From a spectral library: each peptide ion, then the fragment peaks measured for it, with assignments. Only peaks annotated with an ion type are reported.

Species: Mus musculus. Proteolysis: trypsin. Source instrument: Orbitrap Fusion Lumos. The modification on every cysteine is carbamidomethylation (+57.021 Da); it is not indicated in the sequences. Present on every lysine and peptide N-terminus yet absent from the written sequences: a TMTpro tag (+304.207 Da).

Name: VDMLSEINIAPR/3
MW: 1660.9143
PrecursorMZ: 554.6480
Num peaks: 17
102.06 20 immonium E
104.05 30 immonium M
175.12 15 y1
255.15 33 y2-NH3
272.17 13 y2
326.18 16 y3-NH3
343.21 15 y3
404.29 20 b1
456.29 24 y4
519.31 100 b2
570.34 53 y5
650.35 92 b3
683.42 31 y6
763.43 20 b4
812.48 14 y7
832.46 30 b5-H2O
899.48 28 y8
How sure: 0.99